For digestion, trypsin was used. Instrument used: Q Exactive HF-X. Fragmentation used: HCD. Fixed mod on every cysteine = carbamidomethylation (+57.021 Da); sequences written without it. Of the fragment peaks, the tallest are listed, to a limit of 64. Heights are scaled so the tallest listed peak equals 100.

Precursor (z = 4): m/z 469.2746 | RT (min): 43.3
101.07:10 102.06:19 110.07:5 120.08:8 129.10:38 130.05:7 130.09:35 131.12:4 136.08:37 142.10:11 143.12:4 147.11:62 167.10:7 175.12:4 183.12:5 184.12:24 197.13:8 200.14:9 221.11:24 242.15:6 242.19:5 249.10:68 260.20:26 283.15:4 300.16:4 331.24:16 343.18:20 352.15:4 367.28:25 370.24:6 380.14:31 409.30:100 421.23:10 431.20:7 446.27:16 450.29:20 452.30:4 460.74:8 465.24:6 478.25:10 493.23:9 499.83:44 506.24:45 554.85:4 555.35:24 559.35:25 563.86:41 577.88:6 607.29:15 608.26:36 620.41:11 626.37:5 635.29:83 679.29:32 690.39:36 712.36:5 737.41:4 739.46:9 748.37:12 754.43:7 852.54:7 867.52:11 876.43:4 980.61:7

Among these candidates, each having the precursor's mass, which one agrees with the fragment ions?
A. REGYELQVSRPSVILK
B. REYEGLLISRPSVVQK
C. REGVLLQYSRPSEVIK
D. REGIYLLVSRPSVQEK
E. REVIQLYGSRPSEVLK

REGYELQVSRPSVILK, listed as A.

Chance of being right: 99%
Fragment matches: 101.07 -> imm(Q) | 102.06 -> imm(E) | 129.10 -> y1-H2O | 130.09 -> y1-NH3 | 136.08 -> imm(Y) | 147.11 -> y1 | 242.19 -> y2-H2O | 260.20 -> y2 | 343.18 -> b3 | 450.29 -> y8^2+ | 499.83 -> y9^2+ | 506.24 -> b4 | 554.85 -> y10-H2O^2+ | 555.35 -> y10-NH3^2+ | 563.86 -> y10^2+ | 607.29 -> a5 | 620.41 -> y11^2+ | 635.29 -> b5 | 748.37 -> b6 | 876.43 -> b7